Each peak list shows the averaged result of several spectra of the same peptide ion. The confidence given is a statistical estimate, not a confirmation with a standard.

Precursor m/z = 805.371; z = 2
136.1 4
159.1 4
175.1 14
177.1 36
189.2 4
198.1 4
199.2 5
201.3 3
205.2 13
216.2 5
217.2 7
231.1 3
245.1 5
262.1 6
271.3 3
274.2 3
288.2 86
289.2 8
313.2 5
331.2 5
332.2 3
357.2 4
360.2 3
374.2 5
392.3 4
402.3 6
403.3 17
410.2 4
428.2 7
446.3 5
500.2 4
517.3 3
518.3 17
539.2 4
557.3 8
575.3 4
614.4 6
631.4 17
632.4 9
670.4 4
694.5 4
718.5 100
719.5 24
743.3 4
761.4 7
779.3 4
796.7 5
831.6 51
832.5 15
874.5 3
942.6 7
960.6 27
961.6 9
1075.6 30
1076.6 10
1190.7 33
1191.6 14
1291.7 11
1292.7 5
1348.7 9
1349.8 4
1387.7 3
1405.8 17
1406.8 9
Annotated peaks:
ion	m/z
y1	175.1
y2	288.2
y3	403.3
y4	518.3
y5	631.4
y6	718.5
y7	831.6
y8	960.6
y9	1075.6
y10	1190.7
y11	1291.7
y12	1348.7
y13	1405.8
b2	205.2
b3	262.1
b8	779.3
y2-NH3	271.3
y4-H2O	500.2
y5-NH3	614.4
y8-H2O	942.6
y13-H2O	1387.7
b3-NH3	245.1
b5-H2O	402.3
b6-H2O	517.3
b8-H2O	761.4
b9-H2O	874.5
a2	177.1
a5	392.3
y5 M+1	632.4
y6 M+1	719.5
y7 M+1	832.5
y8 M+1	961.6
y9 M+1	1076.6
y10 M+1	1191.6
y11 M+1	1292.7
y12 M+1	1349.8
y13 M+1	1406.8
Shortlist:
1) GFGGTDDEISLDDIR | 0.99
Modifications: none
Chemical formula: C67H104N18O28
Calculated monoisotopic mass: 1608.7267 Da
Intensity explained: 84%
Cleavages seen: 13 of 14

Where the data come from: Sample organism: Zea mays. Fragmentation mode: HCD. Fragment m/z values are accurate only to about 0.5.